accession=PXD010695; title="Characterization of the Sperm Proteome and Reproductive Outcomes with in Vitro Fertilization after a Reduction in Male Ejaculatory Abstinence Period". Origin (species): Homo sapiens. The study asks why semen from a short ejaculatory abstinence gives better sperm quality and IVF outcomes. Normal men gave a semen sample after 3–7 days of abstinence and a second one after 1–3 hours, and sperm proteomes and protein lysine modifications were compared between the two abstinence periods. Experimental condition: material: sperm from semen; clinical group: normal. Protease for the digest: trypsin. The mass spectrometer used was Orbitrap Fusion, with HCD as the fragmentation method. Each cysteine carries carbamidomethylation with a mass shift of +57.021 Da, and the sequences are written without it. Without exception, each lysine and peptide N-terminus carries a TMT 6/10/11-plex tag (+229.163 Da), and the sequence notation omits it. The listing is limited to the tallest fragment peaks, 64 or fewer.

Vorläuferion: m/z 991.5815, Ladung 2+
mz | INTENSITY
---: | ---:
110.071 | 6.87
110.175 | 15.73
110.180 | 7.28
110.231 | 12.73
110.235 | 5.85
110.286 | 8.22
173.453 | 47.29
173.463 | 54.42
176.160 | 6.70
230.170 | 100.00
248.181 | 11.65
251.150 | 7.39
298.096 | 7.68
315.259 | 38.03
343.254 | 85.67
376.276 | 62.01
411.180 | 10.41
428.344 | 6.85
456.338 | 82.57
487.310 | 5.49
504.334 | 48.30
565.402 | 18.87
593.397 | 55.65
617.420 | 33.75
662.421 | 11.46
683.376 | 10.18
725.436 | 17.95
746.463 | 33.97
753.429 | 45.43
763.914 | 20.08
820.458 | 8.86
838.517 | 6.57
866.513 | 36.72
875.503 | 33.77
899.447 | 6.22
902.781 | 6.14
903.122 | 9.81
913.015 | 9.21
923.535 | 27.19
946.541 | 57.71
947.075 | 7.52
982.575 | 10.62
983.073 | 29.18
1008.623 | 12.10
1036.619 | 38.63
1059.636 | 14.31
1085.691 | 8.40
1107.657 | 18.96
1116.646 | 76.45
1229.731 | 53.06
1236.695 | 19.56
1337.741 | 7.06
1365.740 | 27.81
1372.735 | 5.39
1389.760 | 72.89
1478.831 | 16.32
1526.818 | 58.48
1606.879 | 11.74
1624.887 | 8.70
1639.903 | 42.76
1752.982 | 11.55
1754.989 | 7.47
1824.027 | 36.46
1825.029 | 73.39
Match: ILHCLGLAEEIQK - 99%
PTMs: only the fixed ones; Elemental formula: C83[13C]8H154N20[15N]2O24S; Calculated monoisotopic mass: 1981.1436 Da; Precursor mass error: +2.4 ppm; Explained intensity: 78%; Bonds covered: 12 of 12; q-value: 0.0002; Taxon: Homo sapiens; Neutral mass: 1981.148 Da
Interpreted peaks: whole tag (230.170); b1+ (343.254); b2+ (456.338); y8+ (1116.646); y10+ (1389.760); y1+ (376.276); y11+ (1526.818); y6+ (946.541); b3+ (593.397); y9+ (1229.731); y2+ (504.334); b4+ (753.429); y12+ (1639.903); b7+ (1036.619); a1+ (315.259); b5+ (866.513); y4+ (746.463); y5+ (875.503); y3+ (617.420); prec-NH3++ (983.073); b10+ (1365.740); b6+ (923.535); y11++ (763.914); b9+ (1236.695); b8+ (1107.657); a3+ (565.402); a4+ (725.436); b11+ (1478.831); a7+ (1008.623); b12+ (1606.879); prec-H2O++ (982.575); int LHC (411.180); b10++ (683.376); y12++ (820.458); int HC (298.096); int LH (251.150); a10+ (1337.741); Imm-H (110.071); a2+ (428.344); a5+ (838.517); y2-NH3+ (487.310); y10-NH3+ (1372.735)